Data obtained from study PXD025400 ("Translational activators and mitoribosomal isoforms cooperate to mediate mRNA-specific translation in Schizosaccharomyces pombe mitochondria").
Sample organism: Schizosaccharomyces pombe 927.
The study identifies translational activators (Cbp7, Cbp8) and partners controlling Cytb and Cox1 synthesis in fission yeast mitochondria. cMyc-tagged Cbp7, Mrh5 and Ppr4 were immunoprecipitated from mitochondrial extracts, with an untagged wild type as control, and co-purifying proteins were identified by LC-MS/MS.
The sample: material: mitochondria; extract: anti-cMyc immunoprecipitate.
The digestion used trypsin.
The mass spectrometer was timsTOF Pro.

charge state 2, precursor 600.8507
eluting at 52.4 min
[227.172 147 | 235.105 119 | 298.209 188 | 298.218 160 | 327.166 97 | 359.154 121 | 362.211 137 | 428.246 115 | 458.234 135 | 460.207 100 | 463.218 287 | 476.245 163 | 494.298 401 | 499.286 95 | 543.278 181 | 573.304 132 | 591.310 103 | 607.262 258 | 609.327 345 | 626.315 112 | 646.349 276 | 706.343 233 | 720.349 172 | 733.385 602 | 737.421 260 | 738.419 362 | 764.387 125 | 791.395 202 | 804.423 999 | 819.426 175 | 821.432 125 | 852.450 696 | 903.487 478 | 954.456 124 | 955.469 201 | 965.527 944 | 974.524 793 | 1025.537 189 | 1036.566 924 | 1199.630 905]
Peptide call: IIAVASGINTNK
Estimated probability: 0.99
Precursor error: -0.4 ppm; Cleavages seen: 6 of 11; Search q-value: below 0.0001; From protein: Calcium-transporting ATPase 1 (pmr1, O59868); Species: Schizosaccharomyces pombe; Stretches of unproven order: G7-I8, N9-K12
Ions assigned: {"227.172": "b2", "298.209": "b3", "458.234": "y4-H2O", "476.245": "y4", "646.349": "y6", "733.385": "y7", "804.423": "y8", "903.487": "y9", "974.524": "y10", "1036.566": "b11-H2O"}
Apparently also in the isolation window: YALDKDTFVK, charge 2, m/z 600.32; its peaks: b2 235.105, b4 463.218, y4 494.298, b5 591.310, y5 609.327, b6 706.343, y6 737.421, y7 852.450, b8 954.456, y8 965.527